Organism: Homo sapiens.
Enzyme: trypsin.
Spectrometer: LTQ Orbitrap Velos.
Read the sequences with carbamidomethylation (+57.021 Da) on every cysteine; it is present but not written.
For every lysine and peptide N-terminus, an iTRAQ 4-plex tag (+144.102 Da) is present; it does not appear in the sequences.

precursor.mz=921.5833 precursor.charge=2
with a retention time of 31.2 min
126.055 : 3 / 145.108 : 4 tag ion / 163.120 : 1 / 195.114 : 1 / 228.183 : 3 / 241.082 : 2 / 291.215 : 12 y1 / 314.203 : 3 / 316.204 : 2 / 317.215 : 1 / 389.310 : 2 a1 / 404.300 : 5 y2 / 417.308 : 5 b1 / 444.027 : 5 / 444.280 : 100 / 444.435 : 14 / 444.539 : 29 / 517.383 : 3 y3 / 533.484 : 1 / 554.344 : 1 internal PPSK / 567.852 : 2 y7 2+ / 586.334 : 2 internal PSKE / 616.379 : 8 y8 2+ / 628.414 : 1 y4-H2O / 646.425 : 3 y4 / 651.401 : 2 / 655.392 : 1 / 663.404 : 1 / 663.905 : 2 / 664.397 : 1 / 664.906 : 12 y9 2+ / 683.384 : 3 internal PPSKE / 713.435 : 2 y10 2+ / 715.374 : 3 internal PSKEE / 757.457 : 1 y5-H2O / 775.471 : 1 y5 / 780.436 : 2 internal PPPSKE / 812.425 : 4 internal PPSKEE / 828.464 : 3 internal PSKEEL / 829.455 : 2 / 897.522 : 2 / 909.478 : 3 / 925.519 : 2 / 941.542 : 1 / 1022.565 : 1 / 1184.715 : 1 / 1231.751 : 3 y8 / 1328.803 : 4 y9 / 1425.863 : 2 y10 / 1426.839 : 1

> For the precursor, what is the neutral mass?
Neutral mass = 2 × (m/z − 1.00728) = 1841.152 Da.

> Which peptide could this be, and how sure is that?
{"KPPPSKEELLK": 0.99}